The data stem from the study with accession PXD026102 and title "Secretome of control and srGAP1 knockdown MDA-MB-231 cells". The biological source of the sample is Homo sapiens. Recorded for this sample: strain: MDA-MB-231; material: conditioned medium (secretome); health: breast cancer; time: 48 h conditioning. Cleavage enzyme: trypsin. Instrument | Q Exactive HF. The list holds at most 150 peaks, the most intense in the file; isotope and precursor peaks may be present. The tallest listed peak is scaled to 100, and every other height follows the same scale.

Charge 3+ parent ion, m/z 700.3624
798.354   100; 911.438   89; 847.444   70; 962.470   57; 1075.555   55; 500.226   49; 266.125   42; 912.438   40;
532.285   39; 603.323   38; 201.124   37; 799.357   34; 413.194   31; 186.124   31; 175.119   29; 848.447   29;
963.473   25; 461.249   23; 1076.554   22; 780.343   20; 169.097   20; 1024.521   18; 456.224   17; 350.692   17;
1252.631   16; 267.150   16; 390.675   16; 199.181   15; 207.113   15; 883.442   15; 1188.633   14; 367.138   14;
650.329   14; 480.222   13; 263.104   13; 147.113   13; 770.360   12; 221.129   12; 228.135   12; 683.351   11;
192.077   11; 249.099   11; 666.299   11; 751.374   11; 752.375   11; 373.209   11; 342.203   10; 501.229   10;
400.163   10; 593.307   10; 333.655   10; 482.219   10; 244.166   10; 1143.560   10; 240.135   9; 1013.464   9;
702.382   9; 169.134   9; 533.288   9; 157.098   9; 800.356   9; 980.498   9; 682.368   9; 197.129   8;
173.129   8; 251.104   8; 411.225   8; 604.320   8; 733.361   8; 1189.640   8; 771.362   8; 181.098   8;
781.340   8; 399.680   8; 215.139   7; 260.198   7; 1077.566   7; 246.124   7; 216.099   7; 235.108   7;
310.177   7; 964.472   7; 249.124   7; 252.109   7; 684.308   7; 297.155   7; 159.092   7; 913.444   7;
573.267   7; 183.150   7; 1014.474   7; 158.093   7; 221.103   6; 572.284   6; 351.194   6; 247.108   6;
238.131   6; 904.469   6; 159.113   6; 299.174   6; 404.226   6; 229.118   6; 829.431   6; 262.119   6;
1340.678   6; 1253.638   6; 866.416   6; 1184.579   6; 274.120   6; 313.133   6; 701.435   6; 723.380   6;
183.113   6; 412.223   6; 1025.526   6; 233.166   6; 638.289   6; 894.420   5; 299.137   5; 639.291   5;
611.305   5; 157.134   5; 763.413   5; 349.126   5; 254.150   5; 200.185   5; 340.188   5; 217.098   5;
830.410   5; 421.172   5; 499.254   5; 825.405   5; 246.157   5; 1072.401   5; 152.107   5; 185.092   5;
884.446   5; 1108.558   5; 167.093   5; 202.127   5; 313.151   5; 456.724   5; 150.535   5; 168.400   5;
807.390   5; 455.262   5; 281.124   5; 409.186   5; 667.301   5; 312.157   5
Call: (cam)-AHFSPSNIILDFPAAGSAAR (toss-up); AH(cam)FSPSNIILDFPAAGSAAR (long shot)
Same sequence; the site is what is uncertain.
Observed mass: 2098.065 Da
Annotated peaks (best match):
b7 798.354
b8 911.438
y9 847.444
y10 962.470
y11 1075.555
b4 500.226
b2 266.125
b8 isotope 912.438
y6 532.285
y7 603.323
internal LD-CO 201.124
b7 isotope 799.357
b3 413.194
y1 175.119
y9 isotope 848.447
y10 isotope 963.473
y5 461.249
y11 isotope 1076.554
b7-H2O 780.343
internal PA 169.097
b9 1024.521
b8++ 456.224
y8++ 350.692
b11 1252.631
b7-H2O++ 390.675
internal FS-CO 207.113
a8 883.442
y12 1188.633
internal DF 263.104
a7 770.360
internal NI 228.135
y8-NH3 683.351
b6-H2O 666.299
internal ILD 342.203
b4 isotope 501.229
b6-H2O++ 333.655
b4-H2O 482.219
internal PAA 240.135
y6 isotope 533.288
internal SP-CO 157.098
b7 2nd isotope 800.356
y8-H2O 682.368
y7 isotope 604.320
y12 isotope 1189.640
a7 isotope 771.362
b7-H2O isotope 781.340
b7++ 399.680
y11 2nd isotope 1077.566
internal AGS 216.099
internal FS 235.108
y10 2nd isotope 964.472
b6 684.308
internal PAAG 297.155
b8 2nd isotope 913.444
y1-NH3 158.093
y8++ isotope 351.194
a2 238.131
y4 404.226
internal LD 229.118
y9-H2O 829.431
b11 isotope 1253.638
b9 isotope 1025.526
b8-NH3 894.420
internal PSN 299.137
internal FS-H2O 217.098
y9-NH3 830.410
y2 246.157
internal SP 185.092
a8 isotope 884.446
internal LD-CO isotope 202.127
b8++ isotope 456.724
internal PSN-H2O 281.124
b6-H2O isotope 667.301